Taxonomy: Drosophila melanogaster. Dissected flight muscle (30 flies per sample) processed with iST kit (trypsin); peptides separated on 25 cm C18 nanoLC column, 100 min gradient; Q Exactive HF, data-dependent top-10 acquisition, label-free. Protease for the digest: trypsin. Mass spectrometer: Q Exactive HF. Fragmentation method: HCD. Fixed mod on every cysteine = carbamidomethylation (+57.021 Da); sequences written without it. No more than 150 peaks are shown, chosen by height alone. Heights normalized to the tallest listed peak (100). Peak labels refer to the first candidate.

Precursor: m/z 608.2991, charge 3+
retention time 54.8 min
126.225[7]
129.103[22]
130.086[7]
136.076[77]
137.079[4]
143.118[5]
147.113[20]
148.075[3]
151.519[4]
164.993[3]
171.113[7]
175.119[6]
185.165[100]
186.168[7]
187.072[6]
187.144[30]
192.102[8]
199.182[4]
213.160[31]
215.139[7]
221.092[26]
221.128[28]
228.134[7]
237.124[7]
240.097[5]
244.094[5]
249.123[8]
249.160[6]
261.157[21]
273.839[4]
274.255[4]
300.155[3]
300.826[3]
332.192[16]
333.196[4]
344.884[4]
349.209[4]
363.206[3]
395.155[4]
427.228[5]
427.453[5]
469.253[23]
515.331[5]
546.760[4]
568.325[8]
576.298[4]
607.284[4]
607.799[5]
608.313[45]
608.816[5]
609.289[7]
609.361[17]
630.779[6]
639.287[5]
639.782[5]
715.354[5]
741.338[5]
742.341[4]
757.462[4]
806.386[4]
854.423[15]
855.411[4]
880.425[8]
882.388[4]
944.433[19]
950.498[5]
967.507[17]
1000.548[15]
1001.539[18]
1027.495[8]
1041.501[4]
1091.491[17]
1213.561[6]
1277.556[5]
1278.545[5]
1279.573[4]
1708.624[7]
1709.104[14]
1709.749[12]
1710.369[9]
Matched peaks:
147.113: y1+ +K
261.157: y2+ +N
332.192: y3+ +A
469.253: y4+ +H
568.325: y5+ +V
715.354: y6+ +M[Oxidation]
944.433: y8+ +ND
1091.491: y9+ +F
1277.556: y11+ +GE
639.287: y11++
213.160: b2+ +VI
129.103: y1-H2O+
130.086: y1-NH3+
880.425: y8-CH4SO+
1027.495: y9-CH4SO+
1213.561: y11-CH4SO+
607.284: y11-CH4SO++
630.779: y11-NH3++
185.165: a2+
143.118: int(GL-CO)
171.113: int(GL)
187.072: int(GE)
221.092: int(YG)
228.134: int(GLG)
300.155: int(LGE)
136.076: Imm-Y
137.079: Imm-Y iso1
186.168: a2+ iso1
333.196: y3+ iso1
Top candidate: VIYGLGEFNDM[Oxidation]VHANK
Posterior probability: 99%
Calculated monoisotopic mass: 1821.8720 Da
Precursor mass error: +1.9 ppm
Intensity explained: 53%
Backbone bonds with an ion: 10 of 15
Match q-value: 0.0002
Residues whose order the peaks leave open: V1-I2, Y3-L5, G6-E7, N9-D10